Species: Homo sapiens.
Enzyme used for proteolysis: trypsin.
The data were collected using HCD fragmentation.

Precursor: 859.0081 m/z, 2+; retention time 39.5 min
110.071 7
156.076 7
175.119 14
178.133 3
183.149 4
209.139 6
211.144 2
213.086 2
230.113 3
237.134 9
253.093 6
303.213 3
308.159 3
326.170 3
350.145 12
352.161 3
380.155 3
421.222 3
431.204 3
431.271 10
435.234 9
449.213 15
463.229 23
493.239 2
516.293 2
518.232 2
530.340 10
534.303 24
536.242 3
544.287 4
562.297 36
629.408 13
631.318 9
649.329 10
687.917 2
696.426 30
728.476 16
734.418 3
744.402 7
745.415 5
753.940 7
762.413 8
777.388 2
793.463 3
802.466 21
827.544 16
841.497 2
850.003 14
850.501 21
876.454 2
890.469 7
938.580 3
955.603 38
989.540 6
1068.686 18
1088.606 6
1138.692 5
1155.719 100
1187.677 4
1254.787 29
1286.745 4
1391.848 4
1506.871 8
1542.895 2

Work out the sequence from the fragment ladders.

The precursor at m/z 859.0081, charge 2+, has a neutral mass of 1716.002 Da.

y ladder from the C-terminus, baseline water + proton = 19.018:
y1 175.119: +156.101 = R
y2 303.213: +128.094 = K
y3 431.271: +128.058 = Q
y4 530.340: +99.069 = V
y5 629.408: +99.068 = V
y6 728.476: +99.068 = V
y7 827.544: +99.068 = V
y8 955.603: +128.059 = Q
y9 1068.686: +113.083 = L/I
y10 1155.719: +87.033 = S
y11 1254.787: +99.068 = V
y12 1391.848: +137.061 = H
y13 1506.871: +115.023 = D
From the last y ion up to MH+: 210.14 = a gap that fits L/I + P (order open)

Beginning at a proton (1.007), read the b ions from the N-terminus:
b2 211.144: +210.137 = a gap that fits L/I + P (order open)
b3 326.170: +115.026 = D
b4 463.229: +137.059 = H
b5 562.297: +99.068 = V
b6 649.329: +87.032 = S
b7 762.413: +113.084 = L/I
b8 890.469: +128.056 = Q
b9 989.540: +99.071 = V
b10 1088.606: +99.066 = V
b11 1187.677: +99.071 = V
b12 1286.745: +99.068 = V
b14 1542.895: +256.150 = a gap that fits K + Q (order open)
Step from the last b ion to MH+ less water: 156.10 = R

Putting the steps together: [210.137 Da]DHVSLQVVVVQKR. This is not a full sequence. Mass does not tell L from I, so L stands for either.

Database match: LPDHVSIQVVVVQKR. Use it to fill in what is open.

LP accounts for the 210.137 gap (calc. 210.137).
Whole peptide: calculated 1716.005 Da, measured 1716.002.

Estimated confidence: very high
Peak annotations: 1155.719 = y(10); 955.603 = y(8); 562.297 = b(5); 696.426 = y(12)(2+); 1254.787 = y(11); 534.303 = a(5); 463.229 = b(4); 802.466 = y(14)(2+); 850.501 = precursor-NH3(2+); 1068.686 = y(9); 827.544 = y(7); 728.476 = y(6); 449.213 = internal PDHV; 175.119 = y(1); 850.003 = precursor-H2O(2+); 629.408 = y(5); 350.145 = internal PDH; 530.340 = y(4); 649.329 = b(6); 431.271 = y(3); 631.318 = b(6)-H2O; 237.134 = internal HV; 435.234 = a(4); 1506.871 = y(13); 762.413 = b(7); 753.940 = y(13)(2+); 110.071 = imm. H; 744.402 = b(7)-H2O; 890.469 = b(8); 989.540 = b(9); 209.139 = internal HV-CO; 253.093 = internal DH; 1088.606 = b(10); 1138.692 = y(10)-NH3; 1187.677 = b(11); 1391.848 = y(12); 183.149 = a(2); 544.287 = b(5)-H2O; 1286.745 = b(12); 352.161 = internal DHV; 303.213 = y(2); 326.170 = b(3); 734.418 = a(7); 536.242 = internal PDHVS; 793.463 = y(14)-H2O(2+); 308.159 = b(3)-H2O; 938.580 = y(8)-NH3; 211.144 = b(2); 687.917 = y(12)-NH3(2+); 1542.895 = b(14); 213.086 = internal PD